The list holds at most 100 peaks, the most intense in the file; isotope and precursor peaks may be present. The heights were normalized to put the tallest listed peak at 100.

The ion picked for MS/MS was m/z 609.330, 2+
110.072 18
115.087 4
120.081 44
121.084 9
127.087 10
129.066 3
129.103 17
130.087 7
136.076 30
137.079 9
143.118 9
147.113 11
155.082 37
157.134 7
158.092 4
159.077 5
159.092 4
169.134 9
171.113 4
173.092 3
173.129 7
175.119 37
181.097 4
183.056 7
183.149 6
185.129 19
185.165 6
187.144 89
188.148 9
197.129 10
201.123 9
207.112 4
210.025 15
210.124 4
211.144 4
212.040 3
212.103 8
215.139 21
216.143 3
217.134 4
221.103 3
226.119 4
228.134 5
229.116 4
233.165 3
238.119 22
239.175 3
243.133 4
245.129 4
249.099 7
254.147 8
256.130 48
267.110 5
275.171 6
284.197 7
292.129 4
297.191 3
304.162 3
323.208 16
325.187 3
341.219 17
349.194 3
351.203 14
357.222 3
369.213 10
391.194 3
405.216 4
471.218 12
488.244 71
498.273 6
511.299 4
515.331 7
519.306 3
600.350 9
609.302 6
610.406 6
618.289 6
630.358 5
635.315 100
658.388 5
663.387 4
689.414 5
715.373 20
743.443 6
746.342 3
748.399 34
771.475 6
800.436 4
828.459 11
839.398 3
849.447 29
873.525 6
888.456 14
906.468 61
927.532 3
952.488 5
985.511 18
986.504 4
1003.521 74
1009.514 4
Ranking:
1) TLPGTIFPSER, 99%
Elemental formula: C55H88N14O17
Cleavages seen: 9 of 10
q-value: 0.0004
Order taken from the database: T1-L2
Ion assignments: 635.315: y5, 187.144: a2, 1003.521: y9, 488.244: y4, 906.468: y8, 256.130: int PGT, 120.081: imm(F), 175.119: y1, 155.082: int PG, 748.399: y6, 849.447: y7, 238.119: int PGT-H2O, 215.139: b2, 985.511: y9-H2O, 341.219: a4, 888.456: y8-H2O, 351.203: b4-H2O, 471.218: y4-NH3, 127.087: int PG-CO, 369.213: b4, 197.129: b2-H2O, 121.084: imm(F) iso1, 188.148: a2 iso1, 284.197: a3, 183.149: int LP-CO, 618.289: y5-NH3, 159.077: int GT, 158.092: y1-NH3, 211.144: int LP, 217.134: int FP-CO, 245.129: int FP, 391.194: y3, 216.143: b2 iso1, 304.162: y2

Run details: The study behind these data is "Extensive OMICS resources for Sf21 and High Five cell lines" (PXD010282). Species in the dataset: Spodoptera frugiperda and Trichoplusia ni. Proteins were subjected to digestion with trypsin. Multiply charged fragments may be listed at their singly charged m/z, since the data were charge-deconvoluted.